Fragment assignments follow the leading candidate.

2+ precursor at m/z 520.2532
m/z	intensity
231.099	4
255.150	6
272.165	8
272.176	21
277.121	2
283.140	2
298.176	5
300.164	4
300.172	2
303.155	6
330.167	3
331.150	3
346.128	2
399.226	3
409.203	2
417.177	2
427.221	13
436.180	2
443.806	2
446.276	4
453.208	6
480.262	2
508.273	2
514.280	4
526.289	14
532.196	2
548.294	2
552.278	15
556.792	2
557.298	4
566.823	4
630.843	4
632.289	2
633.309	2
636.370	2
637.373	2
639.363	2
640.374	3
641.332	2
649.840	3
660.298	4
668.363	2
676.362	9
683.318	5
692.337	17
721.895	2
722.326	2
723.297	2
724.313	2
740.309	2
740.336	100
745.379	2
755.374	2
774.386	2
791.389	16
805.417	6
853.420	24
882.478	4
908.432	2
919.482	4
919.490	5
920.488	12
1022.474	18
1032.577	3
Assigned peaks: 740.336 [y6]; 853.420 [y7]; 272.176 [a2]; 552.278 [y4]; 427.221 [y7^2+]; 453.208 [y3]; 683.318 [y5]; 300.172 [b2]; 436.180 [y3-NH3]; 722.326 [y6-H2O]
First choice: WLGMVYDR [almost certain]
PTMs: none; Molecular formula: C48H70N12O12S; Matched intensity: 45%; Cleavages seen: 5 of 7; Protein match: Oxidoreductase domain protein (Amuc_2166, B2UPU5); Species: Akkermansia muciniphila; Precursor neutral mass: 1038.492 Da; Order not fixed by the main ion series: Y6-R8

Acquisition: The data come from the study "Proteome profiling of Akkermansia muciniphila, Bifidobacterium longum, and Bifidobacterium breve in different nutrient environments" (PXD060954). The sample was sourced from Akkermansia muciniphila ATCC BAA-835. Proteins were proteolysed with trypsin. The instrument used was timsTOF Pro.